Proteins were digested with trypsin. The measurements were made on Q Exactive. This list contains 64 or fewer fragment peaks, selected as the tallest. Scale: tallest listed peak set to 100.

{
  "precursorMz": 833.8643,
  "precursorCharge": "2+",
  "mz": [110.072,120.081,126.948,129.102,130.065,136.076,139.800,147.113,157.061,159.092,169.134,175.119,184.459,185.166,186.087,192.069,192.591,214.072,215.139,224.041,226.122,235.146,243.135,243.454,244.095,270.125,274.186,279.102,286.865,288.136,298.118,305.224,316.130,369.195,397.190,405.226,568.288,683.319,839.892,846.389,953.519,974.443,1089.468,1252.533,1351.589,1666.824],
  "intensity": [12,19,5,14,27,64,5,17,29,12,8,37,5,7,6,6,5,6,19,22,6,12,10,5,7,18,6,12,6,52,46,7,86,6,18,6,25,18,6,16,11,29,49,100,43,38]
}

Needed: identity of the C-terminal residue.
R = arginine.

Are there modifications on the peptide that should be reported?
No, none to report.

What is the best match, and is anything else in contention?
EWVYDQYDYMVR
Confidence: 99%
Not ruled out: none

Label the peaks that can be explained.
136.076 [imm(Y)], 159.092 [imm(W)], 175.119 [y1], 244.095 [internal DQ], 274.186 [y2], 288.136 [a2], 298.118 [b2-H2O], 316.130 [b2], 397.190 [b3-H2O], 405.226 [y3], 568.288 [y4], 683.319 [y5], 846.389 [y6], 974.443 [y7], 1089.468 [y8], 1252.533 [y9], 1351.589 [y10]

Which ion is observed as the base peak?
m/z 1252.533 is identified as y9, representing the last 9 residues (YDQYDYMVR), charge 1+.

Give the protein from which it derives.
Phosphoribosylformylglycinamidine synthase subunit PurL (purL, P12042), residues 424 to 435.